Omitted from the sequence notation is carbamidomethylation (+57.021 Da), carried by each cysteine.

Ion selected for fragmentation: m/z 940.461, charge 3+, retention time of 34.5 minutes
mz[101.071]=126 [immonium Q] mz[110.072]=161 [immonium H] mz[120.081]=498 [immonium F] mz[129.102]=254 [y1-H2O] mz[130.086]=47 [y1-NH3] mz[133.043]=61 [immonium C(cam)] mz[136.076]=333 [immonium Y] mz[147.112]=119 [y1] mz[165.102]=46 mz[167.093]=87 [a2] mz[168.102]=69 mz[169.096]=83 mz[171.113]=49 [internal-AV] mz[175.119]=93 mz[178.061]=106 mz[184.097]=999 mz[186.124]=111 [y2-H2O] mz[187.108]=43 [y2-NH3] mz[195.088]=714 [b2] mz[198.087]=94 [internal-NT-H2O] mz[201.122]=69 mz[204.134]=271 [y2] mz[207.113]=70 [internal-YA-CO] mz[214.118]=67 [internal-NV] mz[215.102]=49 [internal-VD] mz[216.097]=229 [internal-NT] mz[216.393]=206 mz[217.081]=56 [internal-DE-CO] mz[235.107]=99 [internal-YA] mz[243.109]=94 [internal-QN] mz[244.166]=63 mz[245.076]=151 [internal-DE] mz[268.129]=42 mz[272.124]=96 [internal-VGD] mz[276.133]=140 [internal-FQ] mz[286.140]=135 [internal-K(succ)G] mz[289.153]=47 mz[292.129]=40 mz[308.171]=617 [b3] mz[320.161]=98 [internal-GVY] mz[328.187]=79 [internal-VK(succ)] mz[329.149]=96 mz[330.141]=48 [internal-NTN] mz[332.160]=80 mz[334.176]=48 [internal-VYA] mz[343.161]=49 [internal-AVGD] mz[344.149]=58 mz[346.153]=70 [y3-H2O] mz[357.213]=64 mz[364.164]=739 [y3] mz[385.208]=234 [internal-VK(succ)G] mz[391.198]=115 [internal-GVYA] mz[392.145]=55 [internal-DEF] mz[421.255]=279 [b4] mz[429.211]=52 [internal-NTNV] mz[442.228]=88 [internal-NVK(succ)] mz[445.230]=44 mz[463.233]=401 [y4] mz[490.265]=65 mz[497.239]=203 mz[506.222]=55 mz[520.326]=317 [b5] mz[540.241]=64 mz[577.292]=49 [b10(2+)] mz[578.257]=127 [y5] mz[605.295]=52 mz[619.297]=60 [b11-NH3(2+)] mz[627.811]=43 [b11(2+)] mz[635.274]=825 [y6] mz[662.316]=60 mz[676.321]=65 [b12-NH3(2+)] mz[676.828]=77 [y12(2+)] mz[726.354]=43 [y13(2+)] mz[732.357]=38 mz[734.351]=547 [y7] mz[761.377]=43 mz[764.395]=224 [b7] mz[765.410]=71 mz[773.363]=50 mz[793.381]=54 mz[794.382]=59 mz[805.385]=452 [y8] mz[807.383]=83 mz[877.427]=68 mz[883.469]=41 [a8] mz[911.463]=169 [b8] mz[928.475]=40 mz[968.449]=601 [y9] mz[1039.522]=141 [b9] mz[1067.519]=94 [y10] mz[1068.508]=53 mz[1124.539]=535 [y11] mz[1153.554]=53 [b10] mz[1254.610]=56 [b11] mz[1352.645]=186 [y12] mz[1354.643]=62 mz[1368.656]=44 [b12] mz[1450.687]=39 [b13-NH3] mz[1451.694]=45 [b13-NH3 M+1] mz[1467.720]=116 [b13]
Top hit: GHILVDEFQNTNVK(succ)GVYAVGDVCGK
Match confidence: 0.99
Formula: C123H191N33O41S | Intensity explained: 78% | Cleavages seen: 22 of 24 | From protein: Glutathione reductase, mitochondrial (Gsr, P47791) | Position in protein: 333-357 | Neutral mass: 2818.361 Da | Order not fixed by the main ion series: G1-H2, D6-E7

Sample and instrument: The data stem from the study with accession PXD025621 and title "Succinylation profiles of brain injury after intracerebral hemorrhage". Sample source (organism): Mus musculus. The study asks how lysine succinylation of brain proteins changes after intracerebral hemorrhage in mice. Hemorrhage was induced by collagenase injection into the left striatum, with saline-injected sham controls. Brain tissue was taken 3 days later for label-free quantitative succinylproteomics, with three biological replicates per group. Experimental condition: strain: C57BL/6; material: brain tissue; treatment: sham (saline injection); time: 3 days after surgery; extract: succinyllysine-enriched peptides. Cleavage enzyme: trypsin. Data were collected with HCD fragmentation on Q Exactive HF.